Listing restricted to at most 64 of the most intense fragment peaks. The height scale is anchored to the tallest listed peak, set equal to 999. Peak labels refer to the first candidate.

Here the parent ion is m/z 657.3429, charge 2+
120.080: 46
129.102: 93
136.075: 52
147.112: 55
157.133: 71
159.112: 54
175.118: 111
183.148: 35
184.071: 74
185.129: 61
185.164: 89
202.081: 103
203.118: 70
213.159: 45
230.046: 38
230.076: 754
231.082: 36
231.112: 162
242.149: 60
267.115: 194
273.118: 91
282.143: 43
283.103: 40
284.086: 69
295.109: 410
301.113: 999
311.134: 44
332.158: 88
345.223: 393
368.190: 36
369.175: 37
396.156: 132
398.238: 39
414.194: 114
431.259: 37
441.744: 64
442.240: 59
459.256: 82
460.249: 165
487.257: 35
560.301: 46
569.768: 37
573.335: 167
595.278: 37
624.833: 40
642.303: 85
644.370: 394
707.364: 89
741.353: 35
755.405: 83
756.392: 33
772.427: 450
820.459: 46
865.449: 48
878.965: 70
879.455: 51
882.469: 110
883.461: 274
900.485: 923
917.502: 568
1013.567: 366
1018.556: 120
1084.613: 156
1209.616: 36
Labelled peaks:
301.113	b3
900.485	y8
230.076	b2
772.427	y7
644.370	y6
345.223	y3
1013.567	y9
883.461	y8-NH3
573.335	y5
460.249	y4
1084.613	y10
414.194	b4
175.118	y1
882.469	y8-H2O
202.081	a2
273.118	a3
755.405	y7-NH3
157.133	int AI-CO
284.086	b3-NH3
441.744	y8-H2O²⁺
185.129	int AI
242.149	int IQ
442.240	y4-H2O
283.103	b3-H2O
741.353	b7
Peptide: NDAIQQAIDGLR (99%)
PTMs: none
Molecular formula: C54H92N18O20
Calculated monoisotopic mass: 1312.6735 Da
Mass error: -1.7 ppm
Explained intensity: 65%
Taxon: Caenorhabditis elegans

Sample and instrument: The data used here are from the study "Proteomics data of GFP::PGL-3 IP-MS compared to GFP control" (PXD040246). Taxonomy: Caenorhabditis elegans. The sample: material: embryos; treatment: heat stress (26 °C); extract: GFP-Trap immunoprecipitation. Digestion enzyme: trypsin. Tandem mass spectra were obtained on Orbitrap Exploris 480 by means of HCD fragmentation.